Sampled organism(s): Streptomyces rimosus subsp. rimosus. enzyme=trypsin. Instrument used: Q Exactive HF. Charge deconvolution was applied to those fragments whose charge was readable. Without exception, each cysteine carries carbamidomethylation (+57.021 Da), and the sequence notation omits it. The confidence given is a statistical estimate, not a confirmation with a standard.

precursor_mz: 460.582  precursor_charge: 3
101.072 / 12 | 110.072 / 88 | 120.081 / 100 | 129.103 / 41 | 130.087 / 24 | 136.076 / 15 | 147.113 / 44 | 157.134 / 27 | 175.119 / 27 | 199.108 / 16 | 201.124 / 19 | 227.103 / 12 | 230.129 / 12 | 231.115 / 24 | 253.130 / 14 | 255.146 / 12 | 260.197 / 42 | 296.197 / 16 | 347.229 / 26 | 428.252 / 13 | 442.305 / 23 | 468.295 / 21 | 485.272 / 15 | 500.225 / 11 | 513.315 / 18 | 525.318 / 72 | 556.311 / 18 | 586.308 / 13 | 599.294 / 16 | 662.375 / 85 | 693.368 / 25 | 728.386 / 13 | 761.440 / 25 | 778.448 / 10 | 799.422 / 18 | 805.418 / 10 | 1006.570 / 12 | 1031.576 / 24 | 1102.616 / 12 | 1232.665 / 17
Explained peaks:
H immonium: 110.072
F immonium: 120.081
y1-H2O: 129.103
y1-NH3: 130.087
y1: 147.113
y4: 428.252
y5: 485.272
y6: 556.311
y7: 693.368
y10: 1006.570
y12: 1232.665
Potential peptides: {"FPETLVHAGPPSK": "high, 99%"}
Molecular formula: C64H98N16O18
Calculated monoisotopic mass: 1378.7245 Da
Bonds covered: 7 of 12
Protein match: Bifunctional NAD(P)H-hydrate repair enzyme (nnr, A0ABY3Z4M9)
Protein's organism: Streptomyces rimosus